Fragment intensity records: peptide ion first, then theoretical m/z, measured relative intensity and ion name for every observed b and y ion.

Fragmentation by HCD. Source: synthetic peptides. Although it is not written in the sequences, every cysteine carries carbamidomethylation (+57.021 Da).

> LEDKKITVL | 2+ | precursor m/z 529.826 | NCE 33
[132.102] 0.65 = y1, [231.170] 0.72 = y2, [243.134] 1.00 = b2, [351.250] 0.11 = y6(2+), [358.161] 0.15 = b3, [408.763] 0.46 = y7(2+), [414.745] 0.14 = b7(2+), [464.279] 0.97 = b8(2+),
[473.284] 0.71 = y8(2+), [573.397] 0.22 = y5, [614.351] 0.32 = b5, [701.492] 0.37 = y6, [727.435] 0.40 = b6, [816.519] 0.86 = y7, [828.483] 0.49 = b7, [927.551] 0.36 = b8

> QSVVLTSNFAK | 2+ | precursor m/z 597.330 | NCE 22
[216.098] 0.22 = b2, [218.150] 0.04 = y2, [315.166] 0.26 = b3, [365.218] 0.02 = y3, [390.716] 0.02 = y7(2+), [414.235] 0.15 = b4, [440.250] 0.07 = y8(2+), [479.261] 0.05 = y4,
[489.785] 0.02 = y9(2+), [527.319] 0.04 = b5, [566.293] 0.33 = y5, [628.366] 0.02 = b6, [667.341] 0.95 = y6, [780.425] 1.00 = y7, [879.493] 0.55 = y8, [978.562] 0.27 = y9,
[1065.594] 0.07 = y10

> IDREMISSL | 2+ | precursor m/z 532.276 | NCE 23
[132.102] 0.35 = y1, [219.134] 0.74 = y2, [229.118] 0.02 = b2, [306.166] 0.38 = y3, [379.697] 0.03 = b6(2+), [385.219] 0.03 = b3, [419.250] 0.04 = y4, [423.213] 0.07 = b7(2+),
[466.729] 0.16 = b8(2+), [514.262] 0.38 = b4, [645.302] 0.20 = b5, [758.387] 1.00 = b6, [835.434] 0.03 = y7, [845.419] 0.86 = b7, [932.451] 0.52 = b8, [950.461] 0.08 = y8

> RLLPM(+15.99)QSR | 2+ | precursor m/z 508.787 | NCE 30
[175.119] 1.00 = y1, [270.192] 0.07 = b2, [314.186] 0.05 = b5(2+), [383.277] 0.89 = b3, [390.210] 0.07 = y3, [627.365] 0.21 = b5, [634.298] 0.28 = y5, [747.382] 0.08 = y6,
[755.423] 0.18 = b6, [842.455] 0.19 = b7, [860.466] 0.49 = y7

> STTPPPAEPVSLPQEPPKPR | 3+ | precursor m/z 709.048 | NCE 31
[175.119] 0.03 = y1, [189.087] 0.05 = b2, [272.172] 0.09 = y2, [290.135] 0.02 = b3, [297.690] 0.34 = y5(2+), [362.211] 0.01 = y6(2+), [400.267] 0.02 = y3, [426.240] 0.02 = y7(2+),
[474.767] 0.79 = y8(2+), [484.240] 0.02 = b5, [497.319] 0.12 = y4, [531.309] 0.05 = y9(2+), [574.825] 0.02 = y10(2+), [581.293] 0.02 = b6, [594.372] 1.00 = y5, [672.885] 0.15 = y12(2+),
[723.415] 0.19 = y6, [737.407] 0.03 = y13(2+), [772.925] 0.02 = y14(2+), [821.452] 0.25 = y15(2+), [851.473] 0.13 = y7, [869.978] 0.95 = y16(2+), [918.504] 0.49 = y17(2+), [948.526] 0.77 = y8,
[969.028] 0.02 = y18(2+), [1061.610] 0.04 = y9, [1148.642] 0.09 = y10, [1247.711] 0.01 = y11, [1344.763] 0.19 = y12, [1473.806] 0.02 = y13, [1641.896] 0.04 = y15

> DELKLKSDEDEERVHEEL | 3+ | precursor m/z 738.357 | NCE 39
[132.102] 0.22 = y1, [245.077] 1.00 = b2, [358.161] 0.09 = b3, [527.246] 0.09 = y4, [587.285] 0.03 = b10(2+), [599.340] 0.13 = b5, [782.416] 0.07 = y6, [794.378] 0.09 = b13(2+),
[807.866] 0.05 = y13(2+), [843.913] 0.04 = b14(2+), [911.458] 0.09 = y7, [912.442] 0.07 = b15(2+), [1040.501] 0.08 = y8, [1155.528] 0.06 = y9, [1173.563] 0.03 = b10, [1284.570] 0.06 = y10,
[1486.629] 0.04 = y12

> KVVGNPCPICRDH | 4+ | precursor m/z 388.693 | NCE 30
[156.077] 0.58 = y1, [228.171] 0.04 = b2, [271.104] 0.02 = y2, [294.121] 0.02 = y4(2+), [298.182] 0.13 = b6(2+), [327.239] 0.09 = b3, [350.663] 0.09 = y5(2+), [352.157] 0.76 = y8(3+),
[384.261] 0.12 = b4, [399.190] 1.00 = y6(2+), [427.205] 0.03 = y3, [479.205] 0.26 = y7(2+), [498.303] 0.17 = b5, [527.732] 0.17 = y8(2+), [587.235] 0.35 = y4, [595.356] 0.04 = b6,
[700.320] 0.20 = y5, [797.372] 0.24 = y6

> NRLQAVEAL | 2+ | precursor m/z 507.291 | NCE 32
[132.102] 0.45 = y1, [203.139] 0.29 = y2, [256.651] 0.06 = b4(2+), [271.151] 0.04 = b2, [292.169] 0.10 = b5(2+), [332.182] 0.02 = y3, [341.703] 0.04 = b6(2+), [384.235] 0.02 = b3,
[406.225] 0.02 = b7(2+), [512.294] 0.14 = b4, [583.331] 0.56 = b5, [682.399] 0.52 = b6, [811.442] 1.00 = b7, [882.479] 0.32 = b8

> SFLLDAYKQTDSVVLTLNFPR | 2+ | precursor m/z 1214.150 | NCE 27
[348.192] 0.33 = b3, [747.415] 0.33 = y6, [860.499] 0.67 = y7, [926.502] 0.67 = y16(2+), [959.567] 0.33 = y8, [1066.557] 0.33 = b9, [1145.668] 0.67 = y10, [1282.631] 0.67 = b11,
[1361.742] 0.67 = y12, [1489.801] 1.00 = y13, [1617.896] 0.67 = y14

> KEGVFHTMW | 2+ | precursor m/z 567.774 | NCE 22
[205.097] 1.00 = y1, [258.145] 0.07 = b2, [336.138] 0.37 = y2, [400.208] 0.42 = b7(2+), [414.235] 0.10 = b4, [437.185] 0.07 = y3, [465.729] 0.79 = b8(2+), [503.726] 0.03 = y8(2+),
[561.303] 0.07 = b5, [574.244] 0.18 = y4, [698.362] 0.29 = b6, [721.313] 0.12 = y5, [799.410] 0.39 = b7, [877.403] 0.27 = y7, [930.450] 0.34 = b8, [1006.445] 0.35 = y8

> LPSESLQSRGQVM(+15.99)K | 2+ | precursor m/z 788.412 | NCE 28
[294.148] 0.20 = y2, [683.343] 0.40 = y12(2+), [715.359] 0.40 = b13(2+), [731.870] 1.00 = y13(2+), [1149.604] 0.20 = y10, [1282.675] 0.20 = b12, [1365.679] 0.20 = y12

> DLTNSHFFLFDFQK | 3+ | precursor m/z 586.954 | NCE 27
[147.113] 0.05 = y1, [229.118] 0.25 = b2, [275.171] 0.03 = y2, [330.166] 0.03 = b3, [342.671] 0.03 = y5(2+), [422.240] 0.11 = y3, [537.267] 0.10 = y4, [538.264] 0.03 = b9(2+),
[614.811] 0.08 = y9(2+), [658.327] 0.09 = y10(2+), [668.300] 0.01 = b6, [684.335] 0.18 = y5, [715.349] 0.15 = y11(2+), [765.872] 1.00 = y12(2+), [797.419] 0.10 = y6, [815.368] 0.02 = b7,
[944.488] 0.09 = y7, [962.437] 0.03 = b8, [1075.521] 0.01 = b9, [1091.556] 0.06 = y8, [1228.615] 0.01 = y9

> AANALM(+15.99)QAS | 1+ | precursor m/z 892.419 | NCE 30
[257.124] 0.70 = b3, [328.162] 1.00 = b4, [441.246] 0.54 = b5, [452.181] 0.68 = y4, [565.265] 0.13 = y5, [588.281] 0.43 = b6, [716.340] 0.26 = b7, [787.377] 0.23 = b8

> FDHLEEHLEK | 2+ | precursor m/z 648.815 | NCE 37
[147.113] 0.44 = y1, [263.103] 0.05 = b2, [276.155] 0.38 = y2, [389.239] 0.27 = y3, [400.162] 1.00 = b3, [454.698] 0.36 = b7(2+), [511.241] 0.05 = b8(2+), [513.246] 0.18 = b4,
[517.767] 0.33 = y8(2+), [526.298] 0.27 = y4, [575.280] 0.07 = y9(2+), [575.762] 0.07 = b9(2+), [642.288] 0.22 = b5, [655.341] 0.13 = y5, [771.331] 0.37 = b6, [784.384] 0.29 = y6,
[897.468] 0.31 = y7, [908.390] 0.19 = b7, [1021.474] 0.03 = b8, [1034.526] 0.04 = y8, [1149.553] 0.02 = y9, [1150.516] 0.02 = b9